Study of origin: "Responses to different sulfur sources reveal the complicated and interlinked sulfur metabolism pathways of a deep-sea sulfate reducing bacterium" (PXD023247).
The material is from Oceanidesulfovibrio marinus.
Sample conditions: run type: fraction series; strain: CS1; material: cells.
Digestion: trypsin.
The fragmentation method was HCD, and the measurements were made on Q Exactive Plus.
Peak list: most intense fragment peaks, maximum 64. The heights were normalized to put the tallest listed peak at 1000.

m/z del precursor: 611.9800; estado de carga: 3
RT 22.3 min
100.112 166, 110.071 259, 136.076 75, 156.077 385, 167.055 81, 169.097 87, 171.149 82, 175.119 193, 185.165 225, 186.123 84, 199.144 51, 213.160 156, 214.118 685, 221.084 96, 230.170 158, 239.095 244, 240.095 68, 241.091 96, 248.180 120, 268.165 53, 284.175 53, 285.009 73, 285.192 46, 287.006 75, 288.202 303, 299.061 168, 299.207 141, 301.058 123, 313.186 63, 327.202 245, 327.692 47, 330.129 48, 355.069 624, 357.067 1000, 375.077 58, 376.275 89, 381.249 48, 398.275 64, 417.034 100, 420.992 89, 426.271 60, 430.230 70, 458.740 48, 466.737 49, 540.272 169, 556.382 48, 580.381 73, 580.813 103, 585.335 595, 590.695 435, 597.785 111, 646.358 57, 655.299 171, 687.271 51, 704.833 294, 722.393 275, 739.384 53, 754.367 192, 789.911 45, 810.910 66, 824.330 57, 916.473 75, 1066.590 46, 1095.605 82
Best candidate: GGVLVVDDYGHHPAEIR
Match confidence: very high, 99%
Monoisotopic mass: 1832.9169 Da; Precursor error: +0.7 ppm; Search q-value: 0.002; Protein match: UDP-N-acetylmuramate--L-alanine ligase (murC, A0ABX6NFP6); Organism: Oceanidesulfovibrio marinus; Neutral mass: 1832.918 Da; Residues whose order the peaks leave open: G1-V3, P13-E15
Identified fragments:
100.112 166 n/a, 110.071 259 immonium H, 136.076 75 immonium Y, 156.077 385 n/a, 167.055 81 n/a, 169.097 87 n/a, 171.149 82 n/a, 175.119 193 y1, 185.165 225 n/a, 186.123 84 a3, 199.144 51 n/a, 213.160 156 n/a, 214.118 685 b3, 221.084 96 n/a, 230.170 158 n/a, 239.095 244 n/a, 240.095 68 n/a, 241.091 96 n/a, 248.180 120 n/a, 268.165 53 n/a, 284.175 53 n/a, 285.009 73 n/a, 285.192 46 n/a, 287.006 75 n/a, 288.202 303 y2, 299.061 168 n/a, 299.207 141 a4, 301.058 123 n/a, 313.186 63 n/a, 327.202 245 b4, 327.692 47 n/a, 330.129 48 internal-VDD, 355.069 624 n/a, 357.067 1000 n/a, 375.077 58 n/a, 376.275 89 n/a, 381.249 48 n/a, 398.275 64 a5, 417.034 100 n/a, 420.992 89 n/a, 426.271 60 b5, 430.230 70 y7^2, 458.740 48 y8^2, 466.737 49 n/a, 540.272 169 y9^2, 556.382 48 n/a, 580.381 73 n/a, 580.813 103 n/a, 585.335 595 y5, 590.695 435 n/a, 597.785 111 y10^2, 646.358 57 n/a, 655.299 171 y11^2, 687.271 51 n/a, 704.833 294 y12^2, 722.393 275 y6, 739.384 53 n/a, 754.367 192 y13^2, 789.911 45 n/a, 810.910 66 y14^2, 824.330 57 n/a, 916.473 75 y8, 1066.590 46 n/a, 1095.605 82 n/a